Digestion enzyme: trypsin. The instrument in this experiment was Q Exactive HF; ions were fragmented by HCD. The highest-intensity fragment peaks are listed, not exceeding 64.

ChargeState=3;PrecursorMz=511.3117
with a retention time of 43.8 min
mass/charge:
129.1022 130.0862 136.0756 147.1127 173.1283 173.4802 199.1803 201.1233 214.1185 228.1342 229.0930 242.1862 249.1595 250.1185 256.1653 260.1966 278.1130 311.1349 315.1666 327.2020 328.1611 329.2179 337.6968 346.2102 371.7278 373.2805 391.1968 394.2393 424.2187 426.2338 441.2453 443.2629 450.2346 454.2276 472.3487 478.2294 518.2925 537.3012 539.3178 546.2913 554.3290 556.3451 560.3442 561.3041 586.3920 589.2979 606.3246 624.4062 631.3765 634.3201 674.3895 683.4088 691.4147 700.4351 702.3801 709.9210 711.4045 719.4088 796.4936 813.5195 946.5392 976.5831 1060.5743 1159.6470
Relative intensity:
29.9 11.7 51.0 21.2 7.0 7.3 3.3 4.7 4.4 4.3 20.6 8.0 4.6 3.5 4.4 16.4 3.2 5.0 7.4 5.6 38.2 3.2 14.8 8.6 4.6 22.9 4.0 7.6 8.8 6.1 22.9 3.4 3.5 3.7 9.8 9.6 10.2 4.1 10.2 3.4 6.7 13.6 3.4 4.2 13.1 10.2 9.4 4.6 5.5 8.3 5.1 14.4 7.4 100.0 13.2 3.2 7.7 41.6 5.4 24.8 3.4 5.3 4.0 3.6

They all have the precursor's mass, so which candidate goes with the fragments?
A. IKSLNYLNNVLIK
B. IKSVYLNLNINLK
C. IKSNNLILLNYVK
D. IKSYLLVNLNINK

A. Ion matches (b and y): 16 for A, 5 for B, 5 for C and 4 for D.

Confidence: 99%
Identified fragments: y6 at 700.4351, imm. Y at 136.0756, b6 at 719.4088, int(NNV) at 328.1611, y1-H2O at 129.1022, y7 at 813.5195, int(LNNV) at 441.2453, y3 at 373.2805, y1 at 147.1127, int(NN) at 229.0930, y2 at 260.1966, y6-NH3 at 683.4088, b5 at 556.3451, b6-NH3 at 702.3801, y5 at 586.3920, y1-NH3 at 130.0862, b5-NH3 at 539.3178, y4 at 472.3487, int(SLNY) at 478.2294, b2 at 242.1862, a6 at 691.4147, int(SLN) at 315.1666, int(SL-CO) at 173.1283, int(NVL) at 327.2020, y7-NH3 at 796.4936, y8 at 976.5831, int(SL) at 201.1233, int(NV) at 214.1185, int(LN) at 228.1342, y9-NH3²⁺ at 537.3012, int(LNY) at 391.1968, b9 at 1060.5743, b10 at 1159.6470, int(NY-CO) at 250.1185, b8 at 946.5392, int(KSLN) at 443.2629, b3 at 329.2179, y12²⁺ at 709.9210, int(NY) at 278.1130